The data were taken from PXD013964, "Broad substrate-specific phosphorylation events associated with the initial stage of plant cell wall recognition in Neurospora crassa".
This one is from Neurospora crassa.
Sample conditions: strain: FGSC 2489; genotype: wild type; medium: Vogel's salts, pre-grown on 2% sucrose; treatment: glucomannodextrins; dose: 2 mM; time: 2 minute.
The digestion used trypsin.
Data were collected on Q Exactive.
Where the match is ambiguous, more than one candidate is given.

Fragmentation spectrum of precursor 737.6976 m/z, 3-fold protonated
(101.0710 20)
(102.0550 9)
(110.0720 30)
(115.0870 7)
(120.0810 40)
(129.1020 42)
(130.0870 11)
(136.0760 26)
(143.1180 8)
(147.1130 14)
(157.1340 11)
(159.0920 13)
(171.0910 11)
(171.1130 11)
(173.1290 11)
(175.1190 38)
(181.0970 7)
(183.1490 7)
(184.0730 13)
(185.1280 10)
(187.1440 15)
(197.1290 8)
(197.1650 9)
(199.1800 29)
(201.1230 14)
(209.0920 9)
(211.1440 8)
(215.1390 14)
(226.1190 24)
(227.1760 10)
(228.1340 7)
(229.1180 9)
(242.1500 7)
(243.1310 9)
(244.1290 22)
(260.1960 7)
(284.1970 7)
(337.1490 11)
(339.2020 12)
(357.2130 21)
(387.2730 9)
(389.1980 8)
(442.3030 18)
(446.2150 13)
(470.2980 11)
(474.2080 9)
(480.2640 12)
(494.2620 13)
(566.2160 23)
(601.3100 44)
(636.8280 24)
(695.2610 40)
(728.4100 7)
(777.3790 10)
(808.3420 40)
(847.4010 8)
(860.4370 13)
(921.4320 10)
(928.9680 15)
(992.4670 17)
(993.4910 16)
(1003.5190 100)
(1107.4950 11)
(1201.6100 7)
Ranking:
1. EPQHFRPLVDALLEC[Carbamidomethyl]C[Carbamidomethyl]AR | 99%
Theoretical neutral mass: 2210.0725 Da
Error: -0.7 ppm
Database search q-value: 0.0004
Organism: Neurospora crassa
Stretches of unproven order: E1-Q3, F5-V9, C15-A17
Marked peaks:
b10-H2O^2 601.3100
y6 808.3420
imm(F) 120.0810
y5 695.2610
y1 175.1190
imm(H) 110.0720
b11-H2O^2 636.8280
y4 566.2160
imm(Q) 101.0710
y8 992.4670
y15^2 928.9680
y14^2 860.4370
b8-H2O^2 494.2620
b3-H2O 337.1490
y9 1107.4950
y7 921.4320
b6-H2O 777.3790
b2-H2O 209.0920
b4-H2O 474.2080
a1 102.0550
b6-H2O^2 389.1980
b10-H2O 1201.6100